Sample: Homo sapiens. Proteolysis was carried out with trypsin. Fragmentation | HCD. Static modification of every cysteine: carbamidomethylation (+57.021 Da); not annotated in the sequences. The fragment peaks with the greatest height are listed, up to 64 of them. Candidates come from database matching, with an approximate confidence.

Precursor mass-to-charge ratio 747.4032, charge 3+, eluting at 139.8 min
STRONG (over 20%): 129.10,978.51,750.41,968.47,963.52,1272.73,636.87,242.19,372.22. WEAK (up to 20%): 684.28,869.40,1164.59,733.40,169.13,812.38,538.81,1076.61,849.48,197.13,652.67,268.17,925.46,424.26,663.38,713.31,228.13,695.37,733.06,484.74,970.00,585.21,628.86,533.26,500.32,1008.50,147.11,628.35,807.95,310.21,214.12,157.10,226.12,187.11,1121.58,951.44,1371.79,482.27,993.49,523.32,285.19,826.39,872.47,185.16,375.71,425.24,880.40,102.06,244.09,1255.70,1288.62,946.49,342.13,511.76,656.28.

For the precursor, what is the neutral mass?
2239.188 Da, the result of (m/z minus 1.00728) times 3.

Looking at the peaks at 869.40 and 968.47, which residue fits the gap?
Here the gap is 99.07, a match for valine (V) with its residue mass of 99.07.

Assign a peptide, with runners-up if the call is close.
(carb)-LKPDEGGEVPVLNVSYKPQK
Assignment confidence: 99%

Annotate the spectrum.
y1 147.11
y3 372.22
y4 500.32
y5 663.38
y6 750.41
y6^2+ 375.71
y7 849.48
y7^2+ 425.24
y8 963.52
y8^2+ 482.27
y9 1076.61
y9^2+ 538.81
y11 1272.73
y11^2+ 636.87
y12 1371.79
y15^2+ 807.95
y16^2+ 872.47
y18^2+ 978.51
y18^3+ 652.67
y19^3+ 695.37
b1 157.10
b2 285.19
b8 869.40
b9 968.47
b9^2+ 484.74
b10^2+ 533.26
b11 1164.59
y8-NH3 946.49
y11-NH3 1255.70
y11-NH3^2+ 628.35
y18-NH3^2+ 970.00
b2-NH3 268.17
b9-NH3 951.44
a1 129.10
int(VP-CO) 169.13
int(VS) 187.11
int(VP) 197.13
int(NV) 214.12
int(PQ) 226.12
int(LN) 228.13
int(EGG) 244.09
int(PVL) 310.21
int(PDE) 342.13
int(PVLN) 424.26
int(PVLNV) 523.32
int(PDEGGE) 585.21
imm E 102.06
y11-NH3^2+ isotope 628.86